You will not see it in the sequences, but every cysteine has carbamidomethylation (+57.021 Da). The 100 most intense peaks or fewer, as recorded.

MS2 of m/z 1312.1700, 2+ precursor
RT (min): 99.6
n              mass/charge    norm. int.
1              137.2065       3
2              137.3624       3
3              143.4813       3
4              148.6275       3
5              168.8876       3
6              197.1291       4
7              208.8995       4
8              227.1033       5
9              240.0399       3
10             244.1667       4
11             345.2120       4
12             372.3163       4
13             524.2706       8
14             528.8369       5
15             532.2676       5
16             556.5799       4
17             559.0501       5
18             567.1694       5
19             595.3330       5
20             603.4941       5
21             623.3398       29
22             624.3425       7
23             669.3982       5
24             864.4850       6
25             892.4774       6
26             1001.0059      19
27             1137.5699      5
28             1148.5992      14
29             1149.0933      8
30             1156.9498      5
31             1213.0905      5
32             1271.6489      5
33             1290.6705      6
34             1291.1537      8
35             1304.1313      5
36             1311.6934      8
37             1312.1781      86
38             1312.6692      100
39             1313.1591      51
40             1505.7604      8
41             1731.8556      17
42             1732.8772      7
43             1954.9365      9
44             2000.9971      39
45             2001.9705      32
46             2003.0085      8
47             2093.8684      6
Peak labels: 244.17 y2+ +PK, 345.21 y3+ +T, 669.40 y6+ +QPV, 1271.65 y12+, 1505.76 y14+ +PH, 1731.86 y16+ +PE, 2001.00 y19+ +PTA, 1001.01 y19++, 1148.60 y22++ +PVV, 524.27 b5+, 623.34 b6+ +V, 892.48 b9+ +PTA, 1954.94 b19+, 864.49 a9+, 197.13 int. PV, 227.10 int. PE, 624.34 b6+ isotope, 1149.09 y22++ isotope
Top candidate: TPEPVVPTAPEPHPTTSTDQPVTPK
How sure: 90%
Molecular formula: C116H183N29O40 | Backbone bonds with an ion: 9 of 24 | Measured neutral mass: 2622.325 Da | Residues whose order the peaks leave open: T1-E3, P4-V5, P7-A9, P10-E11, P12-H13, P14-D19, Q20-V22, P24-K25

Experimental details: The sample under study is from Homo sapiens. Sample conditions: strain: HEK293T; material: cells; method: Q Exactive, data-dependent MS/MS. Proteolysis was carried out with trypsin. Which fragmentation method? HCD.